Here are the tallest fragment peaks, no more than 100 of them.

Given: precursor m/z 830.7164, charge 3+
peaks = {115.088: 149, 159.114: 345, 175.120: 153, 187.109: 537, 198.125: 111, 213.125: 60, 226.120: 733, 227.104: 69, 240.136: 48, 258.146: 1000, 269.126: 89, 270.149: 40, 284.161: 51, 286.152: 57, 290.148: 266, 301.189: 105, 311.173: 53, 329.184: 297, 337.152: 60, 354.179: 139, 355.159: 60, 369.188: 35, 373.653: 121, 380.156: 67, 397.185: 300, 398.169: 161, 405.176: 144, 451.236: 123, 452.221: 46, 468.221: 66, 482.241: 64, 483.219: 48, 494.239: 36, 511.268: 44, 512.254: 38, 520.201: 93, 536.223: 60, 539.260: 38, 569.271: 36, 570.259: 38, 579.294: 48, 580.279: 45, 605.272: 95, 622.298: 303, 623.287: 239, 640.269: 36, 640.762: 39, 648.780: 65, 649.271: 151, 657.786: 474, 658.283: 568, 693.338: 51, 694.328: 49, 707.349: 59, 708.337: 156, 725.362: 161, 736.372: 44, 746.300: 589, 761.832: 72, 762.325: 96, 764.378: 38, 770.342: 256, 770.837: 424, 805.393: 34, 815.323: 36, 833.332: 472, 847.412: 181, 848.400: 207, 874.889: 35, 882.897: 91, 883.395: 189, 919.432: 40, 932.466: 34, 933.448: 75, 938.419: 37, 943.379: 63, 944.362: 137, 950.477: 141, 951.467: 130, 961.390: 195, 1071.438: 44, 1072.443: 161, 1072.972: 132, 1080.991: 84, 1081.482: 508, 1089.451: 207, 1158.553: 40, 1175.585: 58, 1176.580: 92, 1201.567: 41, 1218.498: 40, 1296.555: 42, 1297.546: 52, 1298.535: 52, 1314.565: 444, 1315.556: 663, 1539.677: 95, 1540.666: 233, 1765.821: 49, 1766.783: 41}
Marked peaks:
- y1, 175.120
- y2, 290.148
- y3, 405.176
- y4, 520.201
- y6, 746.300
- y6++, 373.653
- y7, 833.332
- y8, 961.390
- y9, 1089.451
- y10, 1218.498
- y11, 1315.556
- y11++, 658.283
- y13, 1540.666
- y13++, 770.837
- y15++, 883.395
- y19++, 1081.482
- b2, 187.109
- b3, 258.146
- b4, 329.184
- b8, 725.362
- b10, 950.477
- b12, 1175.585
- y7-H2O, 815.323
- y8-H2O, 943.379
- y8-NH3, 944.362
- y9-H2O, 1071.438
- y9-H2O++, 536.223
- y11-H2O, 1297.546
- y11-NH3, 1298.535
- y11-H2O++, 649.271
- y13-H2O++, 761.832
- y13-NH3++, 762.325
- y15-NH3++, 874.889
- y16-H2O++, 938.419
- y19-NH3++, 1072.972
- b3-H2O, 240.136
- b4-H2O, 311.173
- b7-H2O, 579.294
- b7-NH3, 580.279
- b8-H2O, 707.349
- b8-NH3, 708.337
- b9-NH3, 805.393
- b10-H2O, 932.466
- b10-NH3, 933.448
- b12-NH3, 1158.553
- a2, 159.114
- a4, 301.189
- internal QP-CO, 198.125
- internal QP, 226.120
- internal PQ(+0.98), 227.104
- internal PGN, 269.126
- internal QPQ, 354.179
- internal PGNQ, 397.185
- internal QPQP, 451.236
- internal NQPQ, 468.221
- internal QPQ(+0.98)Q, 483.219
- internal PGNQP, 494.239
- internal PQ(+0.98)QQS, 570.259
- internal PGNQPQ, 622.298
First choice: SVAAPGNQPQPQPQ(+0.98)QQSPEDDDR
Assignment confidence: toss-up
Close rivals: SVAAPGNQPQPQ(+0.98)PQQQSPEDDDR [toss-up]
Same sequence; the site is what is uncertain.
Source protein: Basic leucine zipper transcriptional factor ATF-like 3 (BATF3, Q9NR55)
Species: Homo sapiens
Measured neutral mass: 2489.127 Da

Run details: The sample was sourced from Homo sapiens. Protease used: trypsin. Fragmentation: HCD.